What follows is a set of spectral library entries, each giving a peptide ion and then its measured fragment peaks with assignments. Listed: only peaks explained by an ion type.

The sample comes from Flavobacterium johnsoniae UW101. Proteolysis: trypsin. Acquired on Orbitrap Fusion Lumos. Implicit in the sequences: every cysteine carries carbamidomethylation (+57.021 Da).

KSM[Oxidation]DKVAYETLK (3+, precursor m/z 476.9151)
129.101 ... 964 y1-H2O, 130.085 ... 328 y1-NH3, 136.075 ... 260 Imm-Y,
143.117 ... 122 VA-CO internal, 147.112 ... 424 y1, 171.112 ... 104 VA internal,
207.111 ... 152 AY-CO internal, 235.074 ... 66 SM[Oxidation] internal, 235.107 ... 115 AY internal,
244.128 ... 176 DK internal, 260.195 ... 161 y2, 265.116 ... 56 YE-CO internal,
293.112 ... 99 YE internal, 344.177 ... 47 b6-H2O^2, 353.182 ... 94 b6^2,
361.243 ... 245 y3, 363.167 ... 58 b3, 364.150 ... 75 AYE internal,
376.149 ... 69 YET-H2O internal, 394.159 ... 126 YET internal, 414.196 ... 146 b4-CH4SO,
460.184 ... 58 b4-H2O, 461.168 ... 72 b4-NH3, 465.195 ... 75 AYET internal,
471.241 ... 56 precursor-NH3^3, 471.576 ... 63 precursor-NH3^3 isotope, 472.274 ... 63 y4-H2O,
490.285 ... 194 y4, 542.291 ... 139 b5-CH4SO, 589.261 ... 57 b5-NH3,
606.289 ... 191 b5, 618.824 ... 127 y11-CH4SO^2, 650.823 ... 96 y11^2,
653.347 ... 500 y5, 724.383 ... 999 y6, 823.450 ... 424 y7,
951.544 ... 69 y8, 1066.569 ... 131 y9
ID confidence: 99%

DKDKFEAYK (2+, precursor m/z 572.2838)
120.080 ... 44 Imm-F, 129.101 ... 999 y1-H2O, 130.085 ... 306 y1-NH3,
136.075 ... 194 Imm-Y, 147.112 ... 579 y1, 226.118 ... 350 b2-H2O,
227.102 ... 61 b2-NH3, 244.128 ... 202 b2, 310.175 ... 219 y2,
341.143 ... 76 b3-H2O, 348.154 ... 99 FEA internal, 359.155 ... 197 b3,
381.212 ... 230 y3, 487.249 ... 68 b4, 492.243 ... 56 y4-H2O,
506.260 ... 103 y8-NH3^2, 510.254 ... 117 y4, 514.772 ... 362 y8^2,
520.237 ... 51 DKFE internal, 563.280 ... 109 precursor-H2O^2, 563.778 ... 145 precursor-H2O^2 isotope,
616.307 ... 70 b5-H2O, 639.312 ... 81 y5-H2O, 657.322 ... 343 y5,
763.358 ... 105 b6, 785.415 ... 316 y6, 816.386 ... 57 b7-H2O,
834.394 ... 147 b7, 882.432 ... 88 y7-H2O, 900.443 ... 766 y7,
969.459 ... 56 a8, 979.449 ... 57 b8-H2O, 997.456 ... 170 b8
ID confidence: 99%

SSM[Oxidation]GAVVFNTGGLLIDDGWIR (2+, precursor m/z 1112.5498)
159.090 ... 38 Imm-W, 175.118 ... 196 y1, 205.063 ... 133 M[Oxidation]G internal,
216.096 ... 48 NT internal, 228.133 ... 75 GAV internal, 235.074 ... 67 SM[Oxidation] internal,
271.176 ... 37 y2-NH3, 276.100 ... 159 M[Oxidation]GA internal, 292.094 ... 38 SM[Oxidation]G internal,
304.094 ... 46 b3-H2O, 361.116 ... 45 b4-H2O, 363.131 ... 96 SM[Oxidation]GA internal,
375.168 ... 88 M[Oxidation]GAV internal, 379.125 ... 36 b4, 386.165 ... 93 b5-CH4SO,
422.168 ... 119 a5, 432.152 ... 145 b5-H2O, 450.163 ... 179 b5,
485.232 ... 127 b6-CH4SO, 521.235 ... 109 a6, 531.221 ... 94 b6-H2O,
531.301 ... 999 y4, 549.231 ... 119 b6, 584.300 ... 58 b7-CH4SO,
646.327 ... 503 y5, 648.295 ... 63 b7, 761.353 ... 166 y6,
874.439 ... 133 y7, 987.520 ... 167 y8, 1100.597 ... 50 y9,
1157.620 ... 108 y10, 1214.642 ... 257 y11, 1315.691 ... 273 y12,
1412.705 ... 84 y13-NH3, 1413.709 ... 95 y13-NH3 isotope, 1429.733 ... 336 y13,
1559.771 ... 92 y14-NH3, 1576.798 ... 492 y14, 1675.868 ... 335 y15,
1774.935 ... 106 y16
ID confidence: 99%

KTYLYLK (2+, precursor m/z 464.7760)
101.106 ... 50 a1, 129.101 ... 999 y1-H2O, 130.085 ... 299 y1-NH3,
136.075 ... 277 Imm-Y, 147.112 ... 499 y1, 212.138 ... 38 b2-H2O,
213.122 ... 57 b2-NH3, 237.122 ... 91 TY-CO internal, 242.185 ... 53 y2-H2O,
247.107 ... 42 TY-H2O internal, 249.158 ... 184 YL-CO internal, 260.195 ... 338 y2,
265.117 ... 291 TY internal, 277.153 ... 271 YL internal, 360.190 ... 94 TYL-H2O internal,
376.185 ... 50 b3-NH3, 378.200 ... 426 TYL internal, 390.237 ... 28 LYL internal,
393.211 ... 34 b3, 423.258 ... 331 y3, 440.216 ... 182 YLY internal,
455.771 ... 34 precursor-H2O^2, 456.264 ... 105 precursor-NH3^2, 478.300 ... 41 a4,
488.285 ... 49 b4-H2O, 489.268 ... 88 b4-NH3, 506.295 ... 81 b4,
536.341 ... 200 y4, 541.263 ... 124 TYLY internal, 641.362 ... 58 a5,
651.346 ... 58 b5-H2O, 652.333 ... 62 b5-NH3, 669.357 ... 98 b5,
699.404 ... 304 y5, 754.447 ... 24 a6, 764.427 ... 28 b6-H2O,
782.440 ... 61 b6, 800.450 ... 612 y6
ID confidence: 99%